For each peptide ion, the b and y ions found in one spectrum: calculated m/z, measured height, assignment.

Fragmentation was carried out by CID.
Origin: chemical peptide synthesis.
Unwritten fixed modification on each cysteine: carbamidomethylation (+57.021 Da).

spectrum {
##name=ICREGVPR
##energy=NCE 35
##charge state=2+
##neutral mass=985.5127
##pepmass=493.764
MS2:
175.119,19 y1+
272.172,37 y2+
274.122,10 b2+
279.156,1 y5++
280.136,1 b4++
357.206,20 y6++
358.181,1 b6++
371.240,13 y3+
428.262,91 y4+
430.223,23 b3+
437.222,18 y7++
557.304,39 y5+
559.266,32 b4+
616.287,8 b5+
713.405,3 y6+
715.356,100 b6+
812.408,18 b7+
873.436,1 y7+
}

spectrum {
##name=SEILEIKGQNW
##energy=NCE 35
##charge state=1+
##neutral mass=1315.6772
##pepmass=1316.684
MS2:
443.250,7 b4+
447.199,2 y3+
504.220,3 y4+
572.293,48 b5+
632.315,88 y5+
685.377,52 b6+
745.399,51 y6+
813.472,9 b7+
870.493,40 b8+
874.442,20 y7+
987.526,21 y8+
998.552,84 b9+
1100.610,26 y9+
1112.595,100 b10+
1229.652,1 y10+
}

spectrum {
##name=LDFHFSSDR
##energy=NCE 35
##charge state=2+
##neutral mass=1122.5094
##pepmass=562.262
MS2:
175.119,6 y1+
229.118,4 b2+
257.126,2 b4++
290.146,1 y2+
306.143,1 y5++
330.661,1 b5++
374.672,22 y6++
376.187,1 b3+
377.178,3 y3+
417.693,1 b7++
448.206,100 y7++
464.210,24 y4+
505.720,20 y8++
513.246,13 b4+
611.278,50 y5+
660.314,11 b5+
747.346,2 b6+
748.337,13 y6+
834.378,1 b7+
895.406,5 y7+
949.405,9 b8+
1010.433,5 y8+
}

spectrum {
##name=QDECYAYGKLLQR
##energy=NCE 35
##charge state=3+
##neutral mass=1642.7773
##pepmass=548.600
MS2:
175.119,11 y1+
244.093,9 b2+
265.176,3 y4++
303.178,14 y2+
329.224,6 y5++
357.735,41 y6++
373.135,9 b3+
416.262,23 y3+
439.266,54 y7++
474.785,94 y8++
529.346,33 y4+
533.166,24 b4+
556.317,100 y9++
558.227,4 b9++
636.332,37 y10++
657.441,4 y5+
671.311,5 b11++
696.229,6 b5+
700.853,38 y11++
714.462,11 y6+
735.340,3 b12++
758.367,12 y12++
877.525,7 y7+
930.330,2 b7+
948.562,2 y8+
1111.626,1 y9+
1115.446,1 b9+
}

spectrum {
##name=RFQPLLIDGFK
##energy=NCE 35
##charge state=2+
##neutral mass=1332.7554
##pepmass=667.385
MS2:
290.160,1 y5++
294.181,5 y2+
304.177,1 b2+
351.203,53 y3+
378.232,2 b6++
403.245,1 y7++
432.235,10 b3+
434.774,1 b7++
466.230,18 y4+
492.287,1 b8++
515.800,1 y9++
520.798,3 b9++
529.288,2 b4+
579.314,12 y5+
589.334,1 y10++
594.332,5 b10++
642.372,13 b5+
692.398,6 y6+
755.456,29 b6+
805.482,1 y7+
868.540,28 b7+
902.535,11 y8+
983.567,100 b8+
1030.593,1 y9+
1040.589,22 b9+
1177.662,5 y10+
1187.657,28 b10+
}

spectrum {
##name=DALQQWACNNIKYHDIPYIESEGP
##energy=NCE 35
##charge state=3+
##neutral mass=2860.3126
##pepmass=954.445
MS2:
300.155,1 b3+
302.135,1 y3+
389.167,3 y4+
428.214,1 b4+
518.209,5 y5+
556.273,2 b5+
631.293,2 y6+
710.325,1 y12++
742.352,3 b6+
774.372,1 y13++
794.357,2 y7+
803.378,1 b13++
813.389,2 b7+
830.914,1 y14++
887.936,3 y15++
891.409,41 y8+
929.420,6 b15++
973.420,1 b8+
985.963,100 b16++
1004.494,1 y9+
1024.973,3 y17++
1034.489,2 b17++
1060.491,6 y18++
1087.463,1 b9+
1116.021,19 b18++
1119.520,1 y10+
1153.531,6 y19++
1172.563,49 b19++
1201.505,1 b10+
1217.560,5 y20++
1237.084,47 b20++
1256.579,1 y11+
1281.589,8 y21++
1314.590,4 b11+
1345.121,69 b22++
1373.632,40 b23++
1373.650,40 y23++
1419.643,1 y12+
1442.685,1 b12+
1547.738,1 y13+
1605.748,1 b13+
1660.822,1 y14+
1742.807,1 b14+
1857.834,1 b15+
1970.918,1 b16+
}

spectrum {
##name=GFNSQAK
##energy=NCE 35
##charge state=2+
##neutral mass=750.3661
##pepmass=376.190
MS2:
147.113,2 y1+
205.097,33 b2+
217.124,1 y4++
218.150,5 y2+
274.145,2 y5++
319.140,4 b3+
346.208,2 y3+
347.680,3 y6++
406.172,2 b4+
433.241,16 y4+
534.231,3 b5+
547.283,100 y5+
605.268,3 b6+
694.352,1 y6+
}

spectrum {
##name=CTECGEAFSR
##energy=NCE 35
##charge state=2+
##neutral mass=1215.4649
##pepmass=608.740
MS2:
175.119,2 y1+
262.086,47 b2+
262.151,47 y2+
391.128,24 b3+
409.219,40 y3+
413.679,5 y7++
478.201,5 y8++
480.257,69 y4+
528.724,6 y9++
551.159,20 b4+
609.299,1 y5+
666.321,64 y6+
737.223,11 b6+
808.260,13 b7+
826.351,83 y7+
955.328,100 b8+
955.394,100 y8+
1042.360,7 b9+
1056.442,5 y9+
}

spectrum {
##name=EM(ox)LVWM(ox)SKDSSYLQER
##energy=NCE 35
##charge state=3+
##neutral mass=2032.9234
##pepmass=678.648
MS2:
273.156,1 y4++
277.085,1 b2+
304.162,2 y2+
354.687,2 y5++
390.169,2 b3+
398.203,1 y6++
432.220,11 y3+
441.719,2 y7++
489.238,1 b4+
499.233,1 y8++
519.243,1 b8++
545.304,15 y4+
563.280,3 y9++
576.757,1 b9++
606.796,12 y10++
620.273,1 b10++
663.789,2 b11++
680.314,1 y11++
708.367,12 y5+
745.321,1 b12++
773.354,100 y12++
795.400,8 y6+
822.888,22 y13++
879.430,22 y14++
882.432,5 y7+
909.384,1 b7+
952.948,1 y15++
997.458,7 y8+
1125.553,1 y9+
1152.506,1 b9+
1212.585,1 y10+
1239.538,1 b10+
}

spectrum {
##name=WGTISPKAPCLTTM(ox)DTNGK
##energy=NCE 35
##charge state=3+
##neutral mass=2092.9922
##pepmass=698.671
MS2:
204.134,1 y2+
244.108,3 b2+
318.177,2 y3+
341.147,1 y6++
345.156,13 b3+
391.671,6 y7++
419.225,6 y4+
421.232,1 b8++
442.195,9 y8++
458.240,8 b4+
469.758,2 b9++
498.737,6 y9++
534.252,10 y5+
545.272,6 b5+
549.774,6 b10++
606.316,24 b11++
627.279,15 y11++
642.325,4 b6+
656.840,14 b12++
681.287,57 y6+
726.845,2 y13++
770.420,1 b7+
775.371,57 y14++
780.881,3 b14++
782.335,24 y7+
818.887,100 y15++
838.395,6 b15++
841.457,7 b8+
875.429,47 y16++
883.383,28 y8+
888.918,3 b16++
925.953,38 y17++
938.509,1 b9+
945.940,11 b17++
974.451,2 b18++
996.467,6 y9+
1098.540,3 b10+
1156.497,1 y10+
1211.624,3 b11+
1253.550,2 y11+
1312.672,2 b12+
1324.587,1 y12+
}

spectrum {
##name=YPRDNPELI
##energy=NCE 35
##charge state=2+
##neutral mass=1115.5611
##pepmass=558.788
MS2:
245.186,7 y2+
261.123,1 b2+
323.651,1 b5++
372.177,1 b6++
374.229,1 y3+
417.224,1 b3+
436.698,18 b7++
471.281,5 y4+
477.256,1 y8++
493.241,100 b8++
532.251,2 b4+
585.324,1 y5+
646.294,6 b5+
700.351,1 y6+
743.347,1 b6+
856.452,1 y7+
872.390,21 b7+
953.505,1 y8+
985.474,6 b8+
}